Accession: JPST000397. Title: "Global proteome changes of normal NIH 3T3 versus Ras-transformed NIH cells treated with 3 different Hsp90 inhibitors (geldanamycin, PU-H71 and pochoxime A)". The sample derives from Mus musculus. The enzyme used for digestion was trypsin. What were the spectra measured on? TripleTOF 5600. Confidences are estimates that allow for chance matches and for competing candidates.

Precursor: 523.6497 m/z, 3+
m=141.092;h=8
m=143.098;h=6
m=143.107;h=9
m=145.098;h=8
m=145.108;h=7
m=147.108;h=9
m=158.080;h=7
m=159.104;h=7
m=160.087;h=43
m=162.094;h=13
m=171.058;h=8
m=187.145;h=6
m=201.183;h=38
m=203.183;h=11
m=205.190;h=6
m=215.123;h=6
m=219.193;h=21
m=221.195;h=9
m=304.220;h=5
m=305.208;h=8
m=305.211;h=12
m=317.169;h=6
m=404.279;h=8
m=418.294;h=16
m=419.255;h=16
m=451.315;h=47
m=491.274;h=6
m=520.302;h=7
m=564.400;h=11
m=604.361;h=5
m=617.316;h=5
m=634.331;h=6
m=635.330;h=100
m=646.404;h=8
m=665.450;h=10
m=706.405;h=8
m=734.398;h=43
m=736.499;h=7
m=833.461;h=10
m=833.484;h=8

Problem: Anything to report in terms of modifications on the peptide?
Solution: Yes, it carries an iTRAQ 8-plex tag on the N-terminus and an iTRAQ 8-plex tag on K9.

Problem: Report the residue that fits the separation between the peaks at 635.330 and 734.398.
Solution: Here the gap is 99.068, a match for valine (V) with its residue mass of 99.068.

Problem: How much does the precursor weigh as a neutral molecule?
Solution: 1567.927 Da; that is (m/z − 1.00728) times 3.

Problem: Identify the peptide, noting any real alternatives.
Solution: [+304.2054]-NTDVVATLK[+304.2054]
Conf.: almost certain, 99%

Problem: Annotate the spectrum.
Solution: 451.32 y1+; 564.40 y2+; 665.45 y3+; 419.26 b1+; 520.30 b2+; 635.33 b3+; 734.40 b4+; 833.46 b5+; 617.32 b3-H2O+; 706.41 a4+; 305.21 whole tag

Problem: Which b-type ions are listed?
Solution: b1, b2, b3, b4 and b5.

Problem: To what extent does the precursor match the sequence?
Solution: The calculated m/z comes out at 523.6538, for an error of -7.8 ppm.